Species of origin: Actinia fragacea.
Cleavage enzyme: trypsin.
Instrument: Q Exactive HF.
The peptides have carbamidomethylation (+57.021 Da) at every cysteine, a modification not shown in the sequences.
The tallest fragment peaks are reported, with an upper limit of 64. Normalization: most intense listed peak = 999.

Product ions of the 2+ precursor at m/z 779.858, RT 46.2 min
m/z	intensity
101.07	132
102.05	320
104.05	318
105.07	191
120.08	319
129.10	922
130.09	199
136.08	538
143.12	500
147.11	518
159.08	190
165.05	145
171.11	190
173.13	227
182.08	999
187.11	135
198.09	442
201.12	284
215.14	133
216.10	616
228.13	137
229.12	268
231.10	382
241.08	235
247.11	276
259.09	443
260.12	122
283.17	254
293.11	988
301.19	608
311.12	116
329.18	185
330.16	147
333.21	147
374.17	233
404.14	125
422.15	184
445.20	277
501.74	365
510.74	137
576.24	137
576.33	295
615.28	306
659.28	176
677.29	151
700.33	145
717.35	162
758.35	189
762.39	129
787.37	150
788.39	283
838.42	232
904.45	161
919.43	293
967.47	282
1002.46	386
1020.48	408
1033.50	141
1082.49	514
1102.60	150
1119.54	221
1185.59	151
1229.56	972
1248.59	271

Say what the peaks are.
182.08 y1+ +Y | 311.12 y2+ +E | 216.10 b2+ +SQ | 717.35 b6+ | 788.39 b7+ +A | 919.43 b8+ +M | 1020.48 b9+ +T | 510.74 b9++ | 1119.54 b10+ +V | 1248.59 b11+ +E | 293.11 y2-H2O+ | 422.15 y3-H2O+ | 198.09 b2-H2O+ | 700.33 b6-NH3+ | 1002.46 b9-H2O+ | 501.74 b9-H2O++ | 330.16 int TVE | 374.17 int PFE | 445.20 int PFEA | 576.24 int PFEAM | 677.29 int PFEAMT | 101.07 imm. Q | 102.05 imm. E | 104.05 imm. M | 120.08 imm. F | 136.08 imm. Y

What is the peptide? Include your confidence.
SQKPFEAMTVEEY - 0.99

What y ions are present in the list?
y1 and y2.

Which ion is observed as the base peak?
It is y1+ at m/z 182.08: the last residue (Y), charge 1+.